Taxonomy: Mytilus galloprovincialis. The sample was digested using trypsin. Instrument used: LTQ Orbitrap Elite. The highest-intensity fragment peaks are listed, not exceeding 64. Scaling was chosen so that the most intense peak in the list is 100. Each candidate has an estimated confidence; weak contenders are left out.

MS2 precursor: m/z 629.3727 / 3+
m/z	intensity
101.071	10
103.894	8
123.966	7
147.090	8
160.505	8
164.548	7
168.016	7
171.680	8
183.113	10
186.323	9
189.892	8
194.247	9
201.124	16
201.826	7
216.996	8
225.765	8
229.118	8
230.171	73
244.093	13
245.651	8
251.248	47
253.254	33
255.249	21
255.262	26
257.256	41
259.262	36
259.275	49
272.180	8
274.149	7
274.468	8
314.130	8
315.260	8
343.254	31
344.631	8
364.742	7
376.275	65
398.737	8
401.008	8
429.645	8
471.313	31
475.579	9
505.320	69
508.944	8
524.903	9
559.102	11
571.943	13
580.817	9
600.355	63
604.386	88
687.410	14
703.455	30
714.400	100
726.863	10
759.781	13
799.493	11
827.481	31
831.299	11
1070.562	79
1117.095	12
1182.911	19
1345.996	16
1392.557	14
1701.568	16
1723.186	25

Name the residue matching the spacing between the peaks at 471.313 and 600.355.
Observed difference: 129.042. Matching residue: glutamate (E). Residue mass: 129.043.

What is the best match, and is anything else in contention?
[TMT6plex]-IQENLQDLVVEK[TMT6plex]
Confidence: 0.99
Alternatives: none found

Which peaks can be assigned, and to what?
101.071 -> imm Q; 201.124 -> int DL-CO; 229.118 -> int DL; 230.171 -> cleaved tag; 244.093 -> int EN; 315.260 -> a1; 343.254 -> b1; 376.275 -> y1; 471.313 -> b2; 505.320 -> y2; 600.355 -> b3; 604.386 -> y3; 703.455 -> y4; 714.400 -> b4; 827.481 -> b5; 1070.562 -> b7

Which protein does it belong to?
eIF4G (A0A140D2S1), residues 1514 to 1525 (shared; other genes: 1).

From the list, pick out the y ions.
y1, y2, y3 and y4.

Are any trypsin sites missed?
None present.

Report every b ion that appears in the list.
b1, b2, b3, b4, b5 and b7.